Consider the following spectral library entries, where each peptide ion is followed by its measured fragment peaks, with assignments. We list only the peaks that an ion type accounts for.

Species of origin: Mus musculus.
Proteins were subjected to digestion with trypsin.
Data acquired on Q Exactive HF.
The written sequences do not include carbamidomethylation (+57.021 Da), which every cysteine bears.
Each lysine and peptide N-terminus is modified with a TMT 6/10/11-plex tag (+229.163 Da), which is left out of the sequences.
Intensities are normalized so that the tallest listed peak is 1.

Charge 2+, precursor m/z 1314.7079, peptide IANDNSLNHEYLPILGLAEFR
(110.072, 0.17) imm(H)
(120.081, 0.05) imm(F)
(158.093, 0.08) y1-NH3
(175.119, 0.23) y1
(183.149, 0.13) LP-CO internal
(211.144, 0.10) LP internal
(230.170, 1.00) whole tag
(252.109, 0.05) NH internal
(267.109, 0.06) HE internal
(305.161, 0.08) y2-NH3
(315.260, 0.34) a1
(322.187, 0.34) y2
(324.228, 0.05) LPI internal
(343.254, 0.39) b1
(381.152, 0.05) NHE internal
(381.250, 0.08) PILG internal
(386.296, 0.04) a2
(414.292, 0.20) b2
(430.173, 0.04) HEY internal
(451.230, 0.04) y3
(494.334, 0.04) PILGL internal
(500.341, 0.04) a3
(522.267, 0.06) y4
(528.335, 0.13) b3
(643.362, 0.42) b4
(660.826, 0.05) b10-NH3 2+
(669.337, 0.16) b10 2+
(692.374, 0.14) y6
(742.358, 0.04) b11-NH3 2+
(750.869, 0.08) b11 2+
(751.370, 0.08) b11 2+ isotope
(757.405, 0.16) b5
(805.458, 0.08) y7
(816.443, 0.10) a6
(826.426, 0.05) b6-H2O
(844.438, 0.18) b6
(929.526, 0.07) a7
(957.522, 0.12) b7
(998.573, 0.04) y9-NH3
(1015.596, 0.38) y9
(1054.538, 0.05) b8-NH3
(1071.565, 0.19) b8
(1128.679, 0.11) y10
(1208.626, 0.05) b9
(1291.744, 0.12) y11
(1292.750, 0.15) y11 isotope
(1337.670, 0.06) b10
(1420.785, 0.09) y12
(1421.788, 0.10) y12 isotope
(1500.730, 0.04) b11
(1557.841, 0.06) y13
(1558.848, 0.08) y13 isotope
Confidence in the match: 99%

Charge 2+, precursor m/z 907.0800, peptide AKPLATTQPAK
(211.144, 0.02) PL internal
(230.170, 1.00) whole tag
(273.213, 0.09) a1
(301.208, 0.13) b1
(358.265, 0.07) y1-H2O
(376.276, 0.33) y1
(429.303, 0.02) y2-H2O
(447.312, 0.03) y2
(520.848, 0.03) b6 2+
(544.367, 0.59) y3
(562.365, 0.03) b7-H2O 2+
(571.372, 0.03) b7 2+
(630.471, 0.26) a2
(635.401, 0.04) b8 2+
(654.414, 0.03) y4-H2O
(655.399, 0.08) y4-NH3
(658.466, 0.50) b2
(672.427, 0.05) y4
(755.519, 0.02) b3
(756.981, 0.04) y10 2+
(773.473, 0.07) y5
(840.609, 0.07) a4
(868.605, 0.10) b4
(874.513, 0.06) y6
(898.074, 0.02) p-H2O 2+
(911.647, 0.05) a5
(939.641, 0.12) b5
(945.559, 0.06) y7
(1040.693, 0.08) b6
(1123.723, 0.03) b7-H2O
(1137.677, 0.02) y9-H2O
(1141.735, 0.07) b7
(1155.695, 0.20) y9
(1241.802, 0.05) a8
(1251.784, 0.04) b8-H2O
(1269.797, 0.14) b8
(1437.885, 0.03) b10
Confidence in the match: 99%